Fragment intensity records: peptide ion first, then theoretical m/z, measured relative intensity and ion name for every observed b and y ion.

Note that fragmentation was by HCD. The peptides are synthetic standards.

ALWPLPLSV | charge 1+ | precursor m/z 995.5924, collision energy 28
```text
205.118 30 <y2>
371.208 170 <b3>
415.255 999 <y4>
468.261 370 <b4>
528.339 40 <y5>
581.345 90 <b5>
625.392 609 <y6>
678.397 20 <b6>
791.481 40 <b7>
811.471 230 <y7>
```

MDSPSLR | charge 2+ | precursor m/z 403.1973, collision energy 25
```text
175.119 80 <y1>
236.648 120 <y4²⁺>
247.075 450 <b2>
280.164 120 <y5²⁺>
288.203 20 <y2>
334.107 100 <b3>
375.235 100 <y3>
472.288 569 <y4>
559.320 999 <y5>
674.347 939 <y6>
```

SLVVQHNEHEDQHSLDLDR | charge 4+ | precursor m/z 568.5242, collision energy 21
```text
175.119 20 <y1>
201.123 255 <b2>
300.192 98 <b3>
492.249 137 <y8²⁺>
518.257 39 <y4>
518.575 39 <b13³⁺>
547.585 78 <b14³⁺>
582.259 78 <y14³⁺>
623.622 20 <b16³⁺>
624.945 98 <y15³⁺>
631.341 39 <y5>
644.799 215 <b11²⁺>
657.968 568 <y16³⁺>
690.991 999 <y17³⁺>
699.659 39 <b18³⁺>
718.373 39 <y6>
```

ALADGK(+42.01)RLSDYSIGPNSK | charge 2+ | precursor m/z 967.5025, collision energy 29
```text
147.113 40 <y1>
185.128 60 <b2>
234.145 230 <y2>
428.214 70 <b5>
445.241 410 <y4>
502.262 999 <y5>
615.346 220 <y6>
702.378 130 <y7>
782.410 549 <y14²⁺>
839.923 40 <y15²⁺>
865.441 350 <y8>
867.505 50 <b8>
980.468 50 <y9>
1069.564 569 <b10>
1232.627 130 <b11>
1319.659 230 <b12>
1432.743 430 <b13>
1489.765 270 <b14>
```